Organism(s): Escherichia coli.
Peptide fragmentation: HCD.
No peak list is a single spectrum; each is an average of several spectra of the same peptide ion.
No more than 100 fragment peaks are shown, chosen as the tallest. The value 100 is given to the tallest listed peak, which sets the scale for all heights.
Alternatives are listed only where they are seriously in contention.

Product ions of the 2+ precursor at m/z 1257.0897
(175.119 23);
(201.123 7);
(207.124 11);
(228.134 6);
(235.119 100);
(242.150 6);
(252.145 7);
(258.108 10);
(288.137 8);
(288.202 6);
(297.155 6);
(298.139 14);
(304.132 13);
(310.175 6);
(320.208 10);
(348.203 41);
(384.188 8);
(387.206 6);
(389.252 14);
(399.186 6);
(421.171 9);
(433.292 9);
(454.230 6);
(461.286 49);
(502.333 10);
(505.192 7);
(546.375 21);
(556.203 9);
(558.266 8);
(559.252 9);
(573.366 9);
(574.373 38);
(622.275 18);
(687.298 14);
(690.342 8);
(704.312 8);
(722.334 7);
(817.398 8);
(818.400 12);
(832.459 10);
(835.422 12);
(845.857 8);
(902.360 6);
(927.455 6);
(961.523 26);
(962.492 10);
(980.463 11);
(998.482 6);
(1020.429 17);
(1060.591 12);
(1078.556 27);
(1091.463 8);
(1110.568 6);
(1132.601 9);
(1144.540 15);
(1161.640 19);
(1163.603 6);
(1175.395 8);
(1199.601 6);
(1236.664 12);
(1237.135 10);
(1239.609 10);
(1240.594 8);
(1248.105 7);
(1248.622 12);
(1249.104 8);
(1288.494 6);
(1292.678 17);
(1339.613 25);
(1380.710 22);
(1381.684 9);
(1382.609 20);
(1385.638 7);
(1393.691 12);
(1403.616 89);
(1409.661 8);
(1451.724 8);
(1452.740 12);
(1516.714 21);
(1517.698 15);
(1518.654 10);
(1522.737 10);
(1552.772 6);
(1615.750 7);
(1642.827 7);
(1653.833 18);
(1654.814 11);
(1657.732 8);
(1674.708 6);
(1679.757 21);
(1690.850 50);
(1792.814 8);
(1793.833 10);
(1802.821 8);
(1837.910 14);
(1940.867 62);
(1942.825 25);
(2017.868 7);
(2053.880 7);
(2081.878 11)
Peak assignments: 175.12 [y1 +R], 288.20 [y2 +I], 389.25 [y3 +T], 502.33 [y4 +L], 573.37 [y5 +A], 832.46 [y7 +QM], 961.52 [y8 +E], 1060.59 [y9 +V], 1161.64 [y10 +T], 1292.68 [y11 +M], 1393.69 [y12 +T], 1522.74 [y13 +E], 1690.85 [y15 +PA], 1837.91 [y16 +F], 1940.87 [b17], 902.36 [b8-H2O], 1248.11 [p-H2O++], 1248.62 [p-NH3++], 298.14 [internal-PAE], 399.19 [internal-PAET], 1249.10 [p-NH3++ 13C]
What it could be: {"NEGDM[+15.9949]IFPAETMTVEQMALTIR": "firm"}
Calculated mass: 2512.1648 Da | Backbone bonds with an ion: 14 of 21 | From protein: 3,4-dihydroxy-2-butanone 4-phosphate synthase (ribB, P0A7J0)